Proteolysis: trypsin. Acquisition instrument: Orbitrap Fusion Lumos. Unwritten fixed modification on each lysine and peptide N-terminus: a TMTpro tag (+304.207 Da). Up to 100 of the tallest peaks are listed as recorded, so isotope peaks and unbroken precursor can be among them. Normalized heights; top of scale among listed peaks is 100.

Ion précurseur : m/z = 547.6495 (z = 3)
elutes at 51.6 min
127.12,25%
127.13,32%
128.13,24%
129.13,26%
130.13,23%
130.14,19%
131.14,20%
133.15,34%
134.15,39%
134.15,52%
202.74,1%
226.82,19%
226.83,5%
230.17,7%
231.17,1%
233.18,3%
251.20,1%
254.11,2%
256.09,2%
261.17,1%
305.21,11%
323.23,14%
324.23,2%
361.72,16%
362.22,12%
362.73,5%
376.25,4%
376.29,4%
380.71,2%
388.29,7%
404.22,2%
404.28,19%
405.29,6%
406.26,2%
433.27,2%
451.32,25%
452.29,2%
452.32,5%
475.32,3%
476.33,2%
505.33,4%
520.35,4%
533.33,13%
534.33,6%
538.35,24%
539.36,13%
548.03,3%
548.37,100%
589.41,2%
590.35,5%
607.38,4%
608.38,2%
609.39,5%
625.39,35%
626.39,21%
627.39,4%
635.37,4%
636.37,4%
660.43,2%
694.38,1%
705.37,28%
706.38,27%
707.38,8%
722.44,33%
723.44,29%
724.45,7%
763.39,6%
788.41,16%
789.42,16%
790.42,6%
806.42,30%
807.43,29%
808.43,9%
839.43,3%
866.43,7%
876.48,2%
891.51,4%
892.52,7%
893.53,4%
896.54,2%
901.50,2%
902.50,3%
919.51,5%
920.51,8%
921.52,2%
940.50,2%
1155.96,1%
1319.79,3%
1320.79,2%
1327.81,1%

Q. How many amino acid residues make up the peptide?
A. It has 10 residues.

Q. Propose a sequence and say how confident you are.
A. VEGDTLPSSK
Estimated confidence: very high, 99%

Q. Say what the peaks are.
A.
* 127.12 = tag reporter
* 127.13 = tag reporter
* 128.13 = tag reporter
* 129.13 = tag reporter
* 130.13 = tag reporter
* 130.14 = tag reporter
* 131.14 = tag reporter
* 133.15 = tag reporter
* 134.15 = tag reporter
* 134.15 = tag reporter
* 305.21 = whole tag
* 361.72 = y4^2
* 362.22 = y4^2 M+1
* 362.73 = y4^2 M+2
* 376.29 = a1
* 404.28 = b1
* 405.29 = b1 M+1
* 451.32 = y1
* 452.32 = y1 M+1
* 505.33 = a2
* 520.35 = y2-H2O
* 533.33 = b2
* 534.33 = b2 M+1
* 538.35 = y2
* 539.36 = y2 M+1
* 590.35 = b3
* 607.38 = y3-H2O
* 608.38 = y3-H2O M+1
* 625.39 = y3
* 626.39 = y3 M+1
* 627.39 = y3 M+2
* 705.37 = b4
* 722.44 = y4
* 723.44 = y4 M+1
* 724.45 = y4 M+2
* 788.41 = b5-H2O
* 789.42 = b5-H2O M+1
* 790.42 = b5-H2O M+2
* 806.42 = b5
* 807.43 = b5 M+1
* 808.43 = b5 M+2
* 891.51 = a6
* 901.50 = b6-H2O
* 919.51 = b6

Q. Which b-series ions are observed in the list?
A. b1, b2, b3, b4, b5 and b6.

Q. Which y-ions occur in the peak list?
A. y1, y2, y3 and y4.